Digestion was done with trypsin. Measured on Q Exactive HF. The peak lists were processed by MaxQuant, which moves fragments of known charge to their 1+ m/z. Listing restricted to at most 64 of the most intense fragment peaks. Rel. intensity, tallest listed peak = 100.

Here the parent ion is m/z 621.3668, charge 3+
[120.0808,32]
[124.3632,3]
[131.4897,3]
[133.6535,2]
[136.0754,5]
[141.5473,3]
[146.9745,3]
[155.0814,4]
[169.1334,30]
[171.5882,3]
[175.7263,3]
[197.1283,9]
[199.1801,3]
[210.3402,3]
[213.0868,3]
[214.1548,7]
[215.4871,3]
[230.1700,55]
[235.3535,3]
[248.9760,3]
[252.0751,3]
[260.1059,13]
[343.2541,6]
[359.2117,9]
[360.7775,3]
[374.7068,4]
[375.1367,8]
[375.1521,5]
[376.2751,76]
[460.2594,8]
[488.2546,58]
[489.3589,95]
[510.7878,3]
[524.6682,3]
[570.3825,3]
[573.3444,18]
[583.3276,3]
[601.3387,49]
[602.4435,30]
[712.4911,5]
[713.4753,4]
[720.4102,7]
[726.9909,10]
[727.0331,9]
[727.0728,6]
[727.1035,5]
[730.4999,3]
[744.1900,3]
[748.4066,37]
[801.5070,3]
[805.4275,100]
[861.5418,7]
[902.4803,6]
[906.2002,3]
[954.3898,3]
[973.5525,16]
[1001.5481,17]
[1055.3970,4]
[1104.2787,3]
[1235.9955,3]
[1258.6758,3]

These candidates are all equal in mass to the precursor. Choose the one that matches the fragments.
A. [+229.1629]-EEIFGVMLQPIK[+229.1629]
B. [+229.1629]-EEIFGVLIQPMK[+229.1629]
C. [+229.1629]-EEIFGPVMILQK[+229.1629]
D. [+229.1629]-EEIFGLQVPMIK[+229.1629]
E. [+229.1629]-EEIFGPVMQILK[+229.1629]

E, which is [+229.1629]-EEIFGPVMQILK[+229.1629].

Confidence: secure, 99%
What each peak is: y1 +K[+229.1629] at 376.2751 | y2 +L at 489.3589 | y3 +I at 602.4435 | y4 +Q at 730.4999 | y5 +M at 861.5418 | b1 +[+229.1629]-E at 359.2117 | b2 +E at 488.2546 | b3 +I at 601.3387 | b4 +F at 748.4066 | b5 +G at 805.4275 | b6 +P at 902.4803 | b7 +V at 1001.5481 | y4-H2O at 712.4911 | y4-NH3 at 713.4753 | b3-H2O at 583.3276 | a2 at 460.2594 | a3 at 573.3444 | a4 at 720.4102 | a7 at 973.5525 | GP internal at 155.0814 | PV-CO internal at 169.1334 | PV internal at 197.1283 | MQ internal at 260.1059 | immonium F at 120.0808 | intact tag at 230.1700